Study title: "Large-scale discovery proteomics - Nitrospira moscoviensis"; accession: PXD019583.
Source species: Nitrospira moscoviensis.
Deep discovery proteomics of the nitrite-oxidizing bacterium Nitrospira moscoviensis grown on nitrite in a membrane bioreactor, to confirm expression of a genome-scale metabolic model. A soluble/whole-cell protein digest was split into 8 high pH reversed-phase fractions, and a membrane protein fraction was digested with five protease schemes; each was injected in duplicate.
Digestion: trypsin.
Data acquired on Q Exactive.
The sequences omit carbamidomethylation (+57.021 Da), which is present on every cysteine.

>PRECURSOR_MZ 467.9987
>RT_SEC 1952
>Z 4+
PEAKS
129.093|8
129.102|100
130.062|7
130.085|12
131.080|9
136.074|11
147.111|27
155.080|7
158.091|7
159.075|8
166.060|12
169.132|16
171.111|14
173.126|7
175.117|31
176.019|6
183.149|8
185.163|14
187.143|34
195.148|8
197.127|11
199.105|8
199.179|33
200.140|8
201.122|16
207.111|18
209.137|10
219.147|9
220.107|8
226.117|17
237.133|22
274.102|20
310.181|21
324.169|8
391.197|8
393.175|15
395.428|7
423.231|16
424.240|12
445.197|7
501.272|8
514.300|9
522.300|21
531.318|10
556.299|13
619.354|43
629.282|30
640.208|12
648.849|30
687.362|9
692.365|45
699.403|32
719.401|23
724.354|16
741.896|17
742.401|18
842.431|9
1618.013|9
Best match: TGDIVSGQIRPPKESER [0.99]
Elemental formula: C78H133N25O28
Intensity explained: 20%
Bond coverage: 7 of 16
Precursor neutral mass: 1867.966 Da
Peak annotations:
mz,ion
175.117,y1
842.431,y7
648.849,y11++
692.365,y12++
741.896,y13++
159.075,b2
274.102,b3
158.091,y1-NH3
131.080,a2
742.401,y13++ 13C